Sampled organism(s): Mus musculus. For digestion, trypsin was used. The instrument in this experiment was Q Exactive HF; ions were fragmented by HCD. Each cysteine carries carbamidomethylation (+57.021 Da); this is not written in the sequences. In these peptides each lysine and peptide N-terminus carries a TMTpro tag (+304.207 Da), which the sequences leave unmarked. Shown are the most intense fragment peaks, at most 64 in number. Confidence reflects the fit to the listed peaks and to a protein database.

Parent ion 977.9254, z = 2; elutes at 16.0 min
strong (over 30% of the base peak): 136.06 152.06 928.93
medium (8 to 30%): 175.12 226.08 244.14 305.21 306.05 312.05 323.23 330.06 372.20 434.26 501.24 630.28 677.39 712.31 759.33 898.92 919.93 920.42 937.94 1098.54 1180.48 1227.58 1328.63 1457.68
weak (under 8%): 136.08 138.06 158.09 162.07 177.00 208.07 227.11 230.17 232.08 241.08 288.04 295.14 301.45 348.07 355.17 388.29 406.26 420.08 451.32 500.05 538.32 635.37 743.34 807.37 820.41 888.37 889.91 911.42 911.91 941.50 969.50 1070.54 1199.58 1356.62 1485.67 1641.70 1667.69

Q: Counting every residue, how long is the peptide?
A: It contains 12 residues.

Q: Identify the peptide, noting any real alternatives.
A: ESRYEEEEEQS(+79.97)R (99%)

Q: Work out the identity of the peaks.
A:
136.08 imm(Y)
158.09 y1-NH3+
175.12 y1+
244.14 y2-H3PO4+
305.21 intact tag
372.20 y3-H3PO4+
406.26 a1+
434.26 b1+
501.24 y4-H3PO4+
630.28 y5-H3PO4+
677.39 b3+
712.31 y11-H3PO4++
743.34 b9++
759.33 y6-H3PO4+
807.37 b10++
888.37 y7-H3PO4+
928.93 parent-H3PO4++
941.50 a5+
969.50 b5+
1070.54 a6+
1098.54 b6+
1180.48 y9-H3PO4+
1199.58 a7+
1227.58 b7+
1328.63 a8+
1356.62 b8+
1457.68 a9+
1485.67 b9+

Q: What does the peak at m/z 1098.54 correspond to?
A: What appears at m/z 1098.54 is b6+, namely the first 6 residues (ESRYEE), charge 1+.